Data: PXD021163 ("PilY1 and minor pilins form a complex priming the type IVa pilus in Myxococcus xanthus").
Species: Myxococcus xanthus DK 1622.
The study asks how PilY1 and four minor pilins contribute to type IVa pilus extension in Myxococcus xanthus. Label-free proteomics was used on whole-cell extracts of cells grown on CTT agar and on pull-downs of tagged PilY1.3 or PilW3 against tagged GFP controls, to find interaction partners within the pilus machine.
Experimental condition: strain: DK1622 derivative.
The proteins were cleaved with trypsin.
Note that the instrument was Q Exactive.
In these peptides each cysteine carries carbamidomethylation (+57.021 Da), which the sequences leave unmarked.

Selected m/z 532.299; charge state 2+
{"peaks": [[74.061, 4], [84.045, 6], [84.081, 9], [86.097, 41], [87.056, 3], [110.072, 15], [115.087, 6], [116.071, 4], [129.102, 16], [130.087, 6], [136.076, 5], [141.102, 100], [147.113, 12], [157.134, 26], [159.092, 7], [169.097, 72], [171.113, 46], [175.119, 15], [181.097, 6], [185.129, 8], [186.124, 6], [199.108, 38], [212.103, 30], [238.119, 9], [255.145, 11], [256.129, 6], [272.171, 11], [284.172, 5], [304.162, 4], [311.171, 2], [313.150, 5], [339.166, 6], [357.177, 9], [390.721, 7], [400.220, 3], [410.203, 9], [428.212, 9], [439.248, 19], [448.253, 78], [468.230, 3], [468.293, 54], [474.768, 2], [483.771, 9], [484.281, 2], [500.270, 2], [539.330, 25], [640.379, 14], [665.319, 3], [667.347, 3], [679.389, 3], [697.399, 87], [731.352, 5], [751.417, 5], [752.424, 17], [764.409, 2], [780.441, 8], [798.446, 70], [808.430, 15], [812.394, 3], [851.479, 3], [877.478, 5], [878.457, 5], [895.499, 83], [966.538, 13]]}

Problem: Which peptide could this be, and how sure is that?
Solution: PAPTGTAPVPR, probability 90%; else RVEAALGGYK, probability 5%

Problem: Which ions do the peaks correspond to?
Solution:
74.06 → T immonium
141.10 → a2
169.10 → b2
171.11 → int(PT-CO)
175.12 → y1
181.10 → int(PT-H2O)
199.11 → int(PT)
238.12 → int(PTG-H2O)
255.15 → y2-NH3
256.13 → int(PTG)
272.17 → y2
357.18 → int(PTGT)
390.72 → y8-H2O++
428.21 → int(PTGTA)
439.25 → y9-H2O++
448.25 → y9++
468.29 → y4
474.77 → y10-H2O++
483.77 → y10++
539.33 → y5
640.38 → y6
679.39 → y7-H2O
697.40 → y7
780.44 → y8-H2O
798.45 → y8
895.50 → y9
966.54 → y10